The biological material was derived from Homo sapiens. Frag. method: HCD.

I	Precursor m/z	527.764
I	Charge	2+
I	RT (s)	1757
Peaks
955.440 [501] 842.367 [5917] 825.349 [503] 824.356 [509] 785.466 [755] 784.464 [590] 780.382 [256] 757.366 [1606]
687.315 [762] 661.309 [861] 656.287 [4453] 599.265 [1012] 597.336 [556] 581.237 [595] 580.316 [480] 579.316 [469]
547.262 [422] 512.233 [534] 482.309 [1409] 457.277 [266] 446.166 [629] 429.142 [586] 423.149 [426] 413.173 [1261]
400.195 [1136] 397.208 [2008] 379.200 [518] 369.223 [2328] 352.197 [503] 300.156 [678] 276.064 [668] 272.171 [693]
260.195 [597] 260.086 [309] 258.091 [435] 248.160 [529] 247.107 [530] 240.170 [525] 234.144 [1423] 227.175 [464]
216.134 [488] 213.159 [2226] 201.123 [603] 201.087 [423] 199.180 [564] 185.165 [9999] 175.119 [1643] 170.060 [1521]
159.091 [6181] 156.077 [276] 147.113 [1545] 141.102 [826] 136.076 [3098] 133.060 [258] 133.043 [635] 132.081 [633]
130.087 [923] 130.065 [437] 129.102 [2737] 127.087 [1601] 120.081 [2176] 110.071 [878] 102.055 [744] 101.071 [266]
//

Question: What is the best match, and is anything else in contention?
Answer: VLWGSDYSK - firm

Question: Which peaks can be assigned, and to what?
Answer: 147.11 y1, 234.14 y2, 397.21 y3, 512.23 y4, 599.27 y5, 656.29 y6, 842.37 y7, 213.16 b2, 129.10 y1-H2O, 130.09 y1-NH3, 216.13 y2-H2O, 379.20 y3-H2O, 824.36 y7-H2O, 413.17 y7-NH3²⁺, 185.17 a2, 260.09 internal-GSD, 423.15 internal-GSDY, 446.17 internal-WGSD, 136.08 Y immonium, 159.09 W immonium